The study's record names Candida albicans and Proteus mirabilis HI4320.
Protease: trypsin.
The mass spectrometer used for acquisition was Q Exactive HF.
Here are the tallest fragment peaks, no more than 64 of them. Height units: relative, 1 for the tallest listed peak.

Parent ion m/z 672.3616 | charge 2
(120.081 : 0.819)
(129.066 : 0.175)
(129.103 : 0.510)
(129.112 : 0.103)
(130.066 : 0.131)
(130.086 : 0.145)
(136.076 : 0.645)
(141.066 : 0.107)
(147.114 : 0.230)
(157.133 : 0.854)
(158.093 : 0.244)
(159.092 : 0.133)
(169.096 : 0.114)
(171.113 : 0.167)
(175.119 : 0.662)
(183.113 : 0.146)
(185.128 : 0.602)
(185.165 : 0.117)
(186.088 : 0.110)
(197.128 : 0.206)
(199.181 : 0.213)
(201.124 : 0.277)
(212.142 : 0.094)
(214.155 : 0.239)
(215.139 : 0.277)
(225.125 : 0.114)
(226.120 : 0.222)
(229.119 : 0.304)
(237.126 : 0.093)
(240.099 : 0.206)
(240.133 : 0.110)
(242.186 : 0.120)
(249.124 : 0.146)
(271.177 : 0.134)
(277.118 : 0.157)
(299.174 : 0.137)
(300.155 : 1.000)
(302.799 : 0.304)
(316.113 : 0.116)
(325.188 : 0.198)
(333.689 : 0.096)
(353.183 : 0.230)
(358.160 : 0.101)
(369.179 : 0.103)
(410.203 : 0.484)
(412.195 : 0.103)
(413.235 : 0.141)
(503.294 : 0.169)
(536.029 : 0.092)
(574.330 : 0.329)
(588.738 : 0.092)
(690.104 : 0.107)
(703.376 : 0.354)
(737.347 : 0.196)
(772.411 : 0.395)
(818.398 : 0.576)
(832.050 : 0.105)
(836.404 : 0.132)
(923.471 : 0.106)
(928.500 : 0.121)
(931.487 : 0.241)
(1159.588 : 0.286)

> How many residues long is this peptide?
13 amino acid residues.

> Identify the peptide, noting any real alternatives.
{"AIDLIDEAGASLR": 0.99}

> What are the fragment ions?
300.155: b(3)
157.133: a(2)
175.119: y(1)
185.128: b(2)
818.398: y(8)
703.376: y(7)
574.330: y(6)
1159.588: y(11)
158.093: y(1)-NH3
931.487: y(9)
503.294: y(5)
413.235: b(4)
271.177: y(2)-NH3
316.113: int. DEA
129.112: R immonium
358.160: int. IDE

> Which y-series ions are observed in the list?
y1, y5, y6, y7, y8, y9 and y11.

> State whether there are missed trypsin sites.
Zero missed sites.